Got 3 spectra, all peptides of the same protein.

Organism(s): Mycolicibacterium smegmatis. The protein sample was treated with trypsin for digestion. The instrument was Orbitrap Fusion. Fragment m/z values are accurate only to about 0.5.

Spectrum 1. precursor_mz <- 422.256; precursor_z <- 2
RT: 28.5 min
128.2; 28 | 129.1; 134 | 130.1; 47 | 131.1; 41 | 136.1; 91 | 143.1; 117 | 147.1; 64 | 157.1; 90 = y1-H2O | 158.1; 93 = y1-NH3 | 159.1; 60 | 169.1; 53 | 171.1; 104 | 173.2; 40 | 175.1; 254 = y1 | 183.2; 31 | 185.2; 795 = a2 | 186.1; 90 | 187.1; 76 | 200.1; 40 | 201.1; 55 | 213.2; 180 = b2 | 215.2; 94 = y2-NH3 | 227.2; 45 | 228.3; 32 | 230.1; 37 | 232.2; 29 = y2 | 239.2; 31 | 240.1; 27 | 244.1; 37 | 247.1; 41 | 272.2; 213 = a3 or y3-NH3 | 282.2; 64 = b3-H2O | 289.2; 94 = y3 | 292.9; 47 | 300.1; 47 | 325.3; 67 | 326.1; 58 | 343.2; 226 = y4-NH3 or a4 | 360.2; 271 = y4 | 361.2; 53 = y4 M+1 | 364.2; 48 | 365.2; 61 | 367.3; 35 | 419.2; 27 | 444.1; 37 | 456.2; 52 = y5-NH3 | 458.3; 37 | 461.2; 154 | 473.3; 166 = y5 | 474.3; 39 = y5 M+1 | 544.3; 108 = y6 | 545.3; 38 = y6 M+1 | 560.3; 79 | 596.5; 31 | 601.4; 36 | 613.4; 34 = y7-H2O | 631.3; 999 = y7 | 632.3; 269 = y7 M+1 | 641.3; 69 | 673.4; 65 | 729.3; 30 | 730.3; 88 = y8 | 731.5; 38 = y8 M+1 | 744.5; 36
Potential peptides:
1. LVSAIAGGR	confident

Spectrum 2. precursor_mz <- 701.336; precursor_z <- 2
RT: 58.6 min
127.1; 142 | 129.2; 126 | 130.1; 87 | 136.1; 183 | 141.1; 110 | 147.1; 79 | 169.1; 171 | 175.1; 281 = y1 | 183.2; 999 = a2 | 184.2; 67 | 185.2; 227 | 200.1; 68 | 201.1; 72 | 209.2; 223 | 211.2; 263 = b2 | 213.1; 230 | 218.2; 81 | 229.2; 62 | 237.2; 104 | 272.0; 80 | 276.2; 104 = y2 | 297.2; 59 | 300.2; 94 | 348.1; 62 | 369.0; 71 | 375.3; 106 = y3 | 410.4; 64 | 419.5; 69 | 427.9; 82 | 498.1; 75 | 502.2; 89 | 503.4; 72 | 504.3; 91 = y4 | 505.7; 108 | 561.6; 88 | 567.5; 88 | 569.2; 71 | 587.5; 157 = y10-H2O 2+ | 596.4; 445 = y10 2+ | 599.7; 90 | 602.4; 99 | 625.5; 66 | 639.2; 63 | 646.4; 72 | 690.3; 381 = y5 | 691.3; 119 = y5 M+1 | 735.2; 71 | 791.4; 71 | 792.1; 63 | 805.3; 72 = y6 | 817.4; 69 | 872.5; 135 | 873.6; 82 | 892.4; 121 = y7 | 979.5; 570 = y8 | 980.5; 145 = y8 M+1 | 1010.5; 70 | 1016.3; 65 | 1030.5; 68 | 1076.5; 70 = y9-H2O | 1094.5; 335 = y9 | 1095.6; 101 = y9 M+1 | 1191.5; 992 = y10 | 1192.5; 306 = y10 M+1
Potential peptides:
1. PLPDSSDWEVTR	confident

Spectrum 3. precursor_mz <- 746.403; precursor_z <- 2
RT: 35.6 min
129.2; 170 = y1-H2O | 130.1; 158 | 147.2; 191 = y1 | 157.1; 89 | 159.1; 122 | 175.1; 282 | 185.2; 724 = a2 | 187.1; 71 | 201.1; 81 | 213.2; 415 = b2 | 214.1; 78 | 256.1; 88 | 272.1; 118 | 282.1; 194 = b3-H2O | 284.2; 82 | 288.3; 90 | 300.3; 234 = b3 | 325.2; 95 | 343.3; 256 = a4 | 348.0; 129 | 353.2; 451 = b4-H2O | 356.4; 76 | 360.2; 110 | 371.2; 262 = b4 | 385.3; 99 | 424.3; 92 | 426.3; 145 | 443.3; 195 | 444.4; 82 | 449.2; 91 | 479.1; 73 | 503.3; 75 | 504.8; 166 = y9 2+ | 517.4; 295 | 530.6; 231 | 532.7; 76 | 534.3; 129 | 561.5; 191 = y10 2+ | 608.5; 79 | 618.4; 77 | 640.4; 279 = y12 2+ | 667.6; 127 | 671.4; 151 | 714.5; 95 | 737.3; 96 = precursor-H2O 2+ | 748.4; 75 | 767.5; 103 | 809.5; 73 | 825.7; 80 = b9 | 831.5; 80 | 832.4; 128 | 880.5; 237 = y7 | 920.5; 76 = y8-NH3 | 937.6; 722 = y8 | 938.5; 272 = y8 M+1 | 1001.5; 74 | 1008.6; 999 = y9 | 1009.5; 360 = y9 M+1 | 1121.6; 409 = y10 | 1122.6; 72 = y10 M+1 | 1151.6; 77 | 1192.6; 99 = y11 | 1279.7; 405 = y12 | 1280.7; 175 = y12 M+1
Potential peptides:
1. LVSAIAGGRPMYEK	confident

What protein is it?
Fatty acid synthase (MSMEI_4637, I7GCU8).